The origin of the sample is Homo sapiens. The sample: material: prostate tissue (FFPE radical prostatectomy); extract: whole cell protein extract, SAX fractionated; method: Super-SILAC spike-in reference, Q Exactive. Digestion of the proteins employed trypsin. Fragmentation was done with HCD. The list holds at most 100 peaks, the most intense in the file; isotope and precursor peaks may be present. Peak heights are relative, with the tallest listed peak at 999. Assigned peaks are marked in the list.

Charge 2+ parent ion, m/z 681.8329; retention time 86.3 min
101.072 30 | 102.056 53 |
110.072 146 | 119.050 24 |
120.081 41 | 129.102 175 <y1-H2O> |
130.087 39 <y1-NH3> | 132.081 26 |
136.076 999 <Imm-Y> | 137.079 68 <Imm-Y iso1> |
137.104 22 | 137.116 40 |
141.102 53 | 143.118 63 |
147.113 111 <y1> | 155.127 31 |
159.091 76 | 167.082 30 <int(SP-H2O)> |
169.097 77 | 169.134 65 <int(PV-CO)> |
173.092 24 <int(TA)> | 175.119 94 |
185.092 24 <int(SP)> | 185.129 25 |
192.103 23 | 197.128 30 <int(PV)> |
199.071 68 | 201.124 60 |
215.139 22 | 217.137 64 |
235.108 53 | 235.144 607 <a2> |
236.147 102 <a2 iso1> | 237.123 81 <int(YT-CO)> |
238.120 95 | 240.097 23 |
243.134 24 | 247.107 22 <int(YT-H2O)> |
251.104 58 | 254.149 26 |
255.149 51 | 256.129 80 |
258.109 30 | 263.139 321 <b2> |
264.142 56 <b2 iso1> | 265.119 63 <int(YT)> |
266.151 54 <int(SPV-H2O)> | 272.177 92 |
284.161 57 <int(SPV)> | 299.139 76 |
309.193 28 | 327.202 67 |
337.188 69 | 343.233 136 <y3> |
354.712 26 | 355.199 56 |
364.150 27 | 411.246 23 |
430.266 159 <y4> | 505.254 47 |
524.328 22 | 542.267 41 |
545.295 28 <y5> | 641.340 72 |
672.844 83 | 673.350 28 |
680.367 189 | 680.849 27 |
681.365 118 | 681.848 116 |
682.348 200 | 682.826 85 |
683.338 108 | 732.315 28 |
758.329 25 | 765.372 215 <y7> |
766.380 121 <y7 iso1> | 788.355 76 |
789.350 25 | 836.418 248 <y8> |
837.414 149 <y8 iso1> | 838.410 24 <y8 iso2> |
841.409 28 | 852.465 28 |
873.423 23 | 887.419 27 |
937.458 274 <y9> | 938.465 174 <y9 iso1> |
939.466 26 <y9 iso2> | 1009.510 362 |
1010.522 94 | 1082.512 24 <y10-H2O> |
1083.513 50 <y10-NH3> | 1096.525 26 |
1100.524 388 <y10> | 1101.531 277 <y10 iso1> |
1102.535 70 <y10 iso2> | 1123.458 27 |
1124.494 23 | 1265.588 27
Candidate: VYYTAGYN[+0.9840]SPVK
Chance of being right: 0.99
Precursor error: +0.7 ppm; Bond coverage: 8 of 11; From protein: Heme-binding protein 2 (HEBP2, Q9Y5Z4); Species: Homo sapiens; Measured neutral mass: 1361.651 Da; Residues whose order the peaks leave open: V1-Y2, G6-Y7, P10-V11